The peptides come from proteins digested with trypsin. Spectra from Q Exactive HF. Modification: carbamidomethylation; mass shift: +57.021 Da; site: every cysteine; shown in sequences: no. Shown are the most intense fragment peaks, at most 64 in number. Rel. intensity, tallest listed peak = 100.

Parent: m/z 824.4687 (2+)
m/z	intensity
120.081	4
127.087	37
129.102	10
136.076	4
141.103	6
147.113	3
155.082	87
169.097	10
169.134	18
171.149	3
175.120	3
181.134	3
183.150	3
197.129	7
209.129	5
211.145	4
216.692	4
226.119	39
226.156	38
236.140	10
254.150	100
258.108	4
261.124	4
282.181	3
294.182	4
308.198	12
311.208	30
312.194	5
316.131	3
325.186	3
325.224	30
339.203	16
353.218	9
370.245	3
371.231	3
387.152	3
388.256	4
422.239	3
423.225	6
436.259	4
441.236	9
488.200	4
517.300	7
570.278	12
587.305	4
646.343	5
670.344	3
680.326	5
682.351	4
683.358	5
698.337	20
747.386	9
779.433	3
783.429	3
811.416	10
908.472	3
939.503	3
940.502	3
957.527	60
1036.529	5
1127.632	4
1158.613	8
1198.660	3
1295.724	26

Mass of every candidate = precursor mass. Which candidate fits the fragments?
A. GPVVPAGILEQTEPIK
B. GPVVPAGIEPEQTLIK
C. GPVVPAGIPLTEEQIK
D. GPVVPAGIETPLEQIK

GPVVPAGIPLTEEQIK, candidate C.

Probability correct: 99%
Interpreted peaks:
254.150 → b3
155.082 → b2
957.527 → y8
226.119 → int(PAG)
226.156 → a3
127.087 → a2
325.224 → a4
1295.724 → y12
698.337 → int(PLTEEQ)
169.134 → int(PV-CO)
339.203 → int(PAGI)
570.278 → int(PLTEE)
169.097 → int(PA)
236.140 → b3-H2O
129.102 → y1-H2O
353.218 → b4
441.236 → int(PLTE)
747.386 → y6
517.300 → y4
197.129 → int(PV)
141.103 → int(PA-CO)
646.343 → y5
312.194 → int(PLT)
211.145 → int(IP)
258.108 → int(EQ)
1127.632 → y10
488.200 → int(TEEQ)
436.259 → int(PAGIP)
388.256 → y3
294.182 → int(PLT-H2O)
1198.660 → y11
147.113 → y1
940.502 → y8-NH3
183.150 → int(IP-CO)
387.152 → int(EEQ)
370.245 → y3-H2O
325.186 → int(VPAG)
371.231 → y3-NH3